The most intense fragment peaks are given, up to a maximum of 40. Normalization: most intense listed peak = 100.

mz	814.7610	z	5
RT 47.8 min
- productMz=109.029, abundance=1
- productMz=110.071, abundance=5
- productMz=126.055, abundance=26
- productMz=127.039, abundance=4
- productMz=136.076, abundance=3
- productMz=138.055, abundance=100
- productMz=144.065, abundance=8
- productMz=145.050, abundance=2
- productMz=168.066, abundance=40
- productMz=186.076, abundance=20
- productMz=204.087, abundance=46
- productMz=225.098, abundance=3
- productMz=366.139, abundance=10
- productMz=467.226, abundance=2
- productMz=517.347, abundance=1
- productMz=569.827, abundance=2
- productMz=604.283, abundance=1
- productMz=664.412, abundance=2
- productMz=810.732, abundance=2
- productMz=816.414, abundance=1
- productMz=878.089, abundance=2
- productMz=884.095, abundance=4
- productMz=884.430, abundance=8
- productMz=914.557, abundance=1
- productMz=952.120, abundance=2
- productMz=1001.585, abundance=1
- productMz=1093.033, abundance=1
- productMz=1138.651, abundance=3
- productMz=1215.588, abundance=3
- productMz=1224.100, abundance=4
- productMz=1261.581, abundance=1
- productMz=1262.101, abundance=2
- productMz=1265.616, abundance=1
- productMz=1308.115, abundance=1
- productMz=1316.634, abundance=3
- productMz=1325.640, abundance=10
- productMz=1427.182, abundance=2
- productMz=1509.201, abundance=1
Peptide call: HSIEHFNN(HexNAc4Hex5)NTDHSHLFTLRK (probable)
Modifications: an N-glycan of composition HexNAc4Hex5 on N8; Theoretical neutral mass: 4068.7707 Da; Precursor error: -0.5 ppm; Share of listed intensity explained: 84%; Bonds covered: 8 of 19; Source protein: Kininogen-1 (Kng1, O08677); Observed mass: 4068.769 Da
Annotation:
- productMz=109.029, abundance=1, ann=?
- productMz=110.071, abundance=5, ann=immonium H
- productMz=126.055, abundance=26, ann=?
- productMz=127.039, abundance=4, ann=?
- productMz=136.076, abundance=3, ann=?
- productMz=138.055, abundance=100, ann=ox HexNAc fragment
- productMz=144.065, abundance=8, ann=ox HexNAc fragment
- productMz=145.050, abundance=2, ann=?
- productMz=168.066, abundance=40, ann=ox HexNAc-2H2O
- productMz=186.076, abundance=20, ann=ox HexNAc-H2O
- productMz=204.087, abundance=46, ann=ox HexNAc
- productMz=225.098, abundance=3, ann=b2
- productMz=366.139, abundance=10, ann=ox HexHexNAc
- productMz=467.226, abundance=2, ann=b4
- productMz=517.347, abundance=1, ann=y4
- productMz=569.827, abundance=2, ann=y9++
- productMz=604.283, abundance=1, ann=b5
- productMz=664.412, abundance=2, ann=y5
- productMz=810.732, abundance=2, ann=?
- productMz=816.414, abundance=1, ann=Y0+++
- productMz=878.089, abundance=2, ann=?
- productMz=884.095, abundance=4, ann=Y1+++
- productMz=884.430, abundance=8, ann=Y1+++ isotope
- productMz=914.557, abundance=1, ann=y7
- productMz=952.120, abundance=2, ann=?
- productMz=1001.585, abundance=1, ann=y8
- productMz=1093.033, abundance=1, ann=?
- productMz=1138.651, abundance=3, ann=y9
- productMz=1215.588, abundance=3, ann=?
- productMz=1224.100, abundance=4, ann=Y0++
- productMz=1261.581, abundance=1, ann=?
- productMz=1262.101, abundance=2, ann=?
- productMz=1265.616, abundance=1, ann=?
- productMz=1308.115, abundance=1, ann=?
- productMz=1316.634, abundance=3, ann=?
- productMz=1325.640, abundance=10, ann=Y1++
- productMz=1427.182, abundance=2, ann=Y2++
- productMz=1509.201, abundance=1, ann=?

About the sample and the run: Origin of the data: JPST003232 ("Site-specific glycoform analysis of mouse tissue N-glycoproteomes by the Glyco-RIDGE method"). Derived from Mus musculus. The study maps site-specific N-glycoforms across six mouse tissues (kidney, liver, pancreas, spleen, stomach, testis) to compare glycan heterogeneity between tissues. It uses an MS1-based glycopeptide detection method (Glyco-RIDGE). Glycopeptides were desialylated and some were fractionated on reversed-phase (ODS) before LC-MS. Conditions of this sample: material: stomach. The digest was prepared with trypsin. Spectrometer: LTQ Orbitrap Velos.